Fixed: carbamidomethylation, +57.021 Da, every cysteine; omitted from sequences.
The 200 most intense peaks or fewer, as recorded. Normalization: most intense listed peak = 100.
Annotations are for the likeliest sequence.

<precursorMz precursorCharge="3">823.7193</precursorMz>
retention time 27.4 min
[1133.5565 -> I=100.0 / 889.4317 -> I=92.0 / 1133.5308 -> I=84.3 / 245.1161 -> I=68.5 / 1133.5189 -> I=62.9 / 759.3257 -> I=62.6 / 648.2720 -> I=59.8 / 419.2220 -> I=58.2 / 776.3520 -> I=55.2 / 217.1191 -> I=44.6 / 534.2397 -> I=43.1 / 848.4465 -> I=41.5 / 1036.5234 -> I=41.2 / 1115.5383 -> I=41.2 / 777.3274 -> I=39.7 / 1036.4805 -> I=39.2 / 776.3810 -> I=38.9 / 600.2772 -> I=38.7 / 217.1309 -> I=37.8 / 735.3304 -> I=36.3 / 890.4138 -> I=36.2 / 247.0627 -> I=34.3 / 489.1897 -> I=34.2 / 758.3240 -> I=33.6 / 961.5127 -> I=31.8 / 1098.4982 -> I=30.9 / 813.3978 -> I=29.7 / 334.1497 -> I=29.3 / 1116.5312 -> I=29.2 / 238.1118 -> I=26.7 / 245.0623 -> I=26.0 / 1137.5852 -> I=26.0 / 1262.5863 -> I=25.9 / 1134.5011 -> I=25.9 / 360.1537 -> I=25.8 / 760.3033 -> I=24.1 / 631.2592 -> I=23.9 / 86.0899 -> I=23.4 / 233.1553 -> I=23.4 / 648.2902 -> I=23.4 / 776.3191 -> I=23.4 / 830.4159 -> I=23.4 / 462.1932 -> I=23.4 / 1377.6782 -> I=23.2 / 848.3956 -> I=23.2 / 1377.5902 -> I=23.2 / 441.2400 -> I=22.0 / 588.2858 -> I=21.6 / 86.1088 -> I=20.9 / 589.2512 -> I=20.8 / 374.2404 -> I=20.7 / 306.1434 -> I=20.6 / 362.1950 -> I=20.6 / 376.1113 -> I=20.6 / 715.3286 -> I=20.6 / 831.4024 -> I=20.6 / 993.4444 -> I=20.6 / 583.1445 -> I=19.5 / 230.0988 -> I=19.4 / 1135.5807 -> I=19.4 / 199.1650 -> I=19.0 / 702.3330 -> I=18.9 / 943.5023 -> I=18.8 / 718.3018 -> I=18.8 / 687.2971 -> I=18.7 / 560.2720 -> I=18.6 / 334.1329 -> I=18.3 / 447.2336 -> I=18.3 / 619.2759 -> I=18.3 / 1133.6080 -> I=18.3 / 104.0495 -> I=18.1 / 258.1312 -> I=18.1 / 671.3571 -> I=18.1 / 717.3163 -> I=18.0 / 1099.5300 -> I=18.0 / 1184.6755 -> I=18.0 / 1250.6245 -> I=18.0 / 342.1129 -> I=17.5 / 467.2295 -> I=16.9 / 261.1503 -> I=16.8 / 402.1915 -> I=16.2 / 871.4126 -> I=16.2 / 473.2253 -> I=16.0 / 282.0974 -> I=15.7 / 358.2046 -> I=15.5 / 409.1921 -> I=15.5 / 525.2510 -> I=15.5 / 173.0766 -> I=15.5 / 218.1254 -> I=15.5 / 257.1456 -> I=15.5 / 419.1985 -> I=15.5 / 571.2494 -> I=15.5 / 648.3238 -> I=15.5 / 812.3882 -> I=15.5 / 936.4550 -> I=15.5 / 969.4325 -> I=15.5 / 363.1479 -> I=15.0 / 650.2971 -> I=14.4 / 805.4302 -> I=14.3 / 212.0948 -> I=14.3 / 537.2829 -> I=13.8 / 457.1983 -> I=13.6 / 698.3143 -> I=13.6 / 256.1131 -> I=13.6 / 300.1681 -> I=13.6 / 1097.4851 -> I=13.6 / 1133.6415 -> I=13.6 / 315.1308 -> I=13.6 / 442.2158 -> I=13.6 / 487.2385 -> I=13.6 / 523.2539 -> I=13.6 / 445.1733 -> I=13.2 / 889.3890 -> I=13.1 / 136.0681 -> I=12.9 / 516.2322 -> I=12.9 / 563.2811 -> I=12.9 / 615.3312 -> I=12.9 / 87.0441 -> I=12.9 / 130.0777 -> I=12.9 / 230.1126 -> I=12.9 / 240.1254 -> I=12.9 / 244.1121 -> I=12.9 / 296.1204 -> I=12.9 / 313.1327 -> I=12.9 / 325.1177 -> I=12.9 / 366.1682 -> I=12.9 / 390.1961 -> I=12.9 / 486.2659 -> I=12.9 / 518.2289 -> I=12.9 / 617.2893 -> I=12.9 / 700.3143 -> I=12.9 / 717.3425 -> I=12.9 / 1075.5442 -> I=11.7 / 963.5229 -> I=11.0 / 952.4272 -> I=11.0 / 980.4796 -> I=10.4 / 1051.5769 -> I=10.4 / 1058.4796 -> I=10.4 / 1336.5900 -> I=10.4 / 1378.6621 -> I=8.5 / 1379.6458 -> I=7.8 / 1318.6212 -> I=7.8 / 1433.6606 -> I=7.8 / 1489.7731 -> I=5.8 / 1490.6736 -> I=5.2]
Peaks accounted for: {"419.2220": "y(4)", "648.2902": "y(6) +ND", "776.3520": "y(7) +Q", "889.4317": "y(8) +I", "1036.5234": "y(9) +F", "1133.5565": "y(10) +P", "1262.5863": "y(11) +E", "402.1915": "b(4)", "588.2858": "b(5) +W", "735.3304": "b(6) +F", "848.4465": "b(7) +I", "961.5127": "b(8) +L", "1433.6606": "b(12)", "516.2322": "y(5)-H2O", "631.2592": "y(6)-NH3", "759.3257": "y(7)-NH3", "871.4126": "y(8)-H2O", "1115.5383": "y(10)-H2O", "1490.6736": "y(13)-H2O", "571.2494": "b(5)-NH3", "717.3425": "b(6)-H2O", "830.4159": "b(7)-H2O", "831.4024": "b(7)-NH3", "943.5023": "b(8)-H2O", "1075.5442": "b(9)-NH3", "1318.6212": "b(11)-H2O", "374.2404": "internal FIL"}
Suggested sequence: ATTQWFILMDEPFIQNDGSQK
Confidence in the match: 0.99
Mods: none
Formula: C111H165N27O35S
Calculated monoisotopic mass: 2468.1682 Da
Backbone bonds with an ion: 12 of 20
Protein: Isoleucine--tRNA ligase (ileS, P56456)
Residues: 412-432
Protein's organism: Helicobacter pylori
Order taken from the database: A1-Q4, M9-D10, N16-D17, G18-K21

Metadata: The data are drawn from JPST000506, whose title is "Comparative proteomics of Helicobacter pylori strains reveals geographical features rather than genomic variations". Sample conditions: organism: Helicobacter pylori. Proteins were proteolysed with trypsin.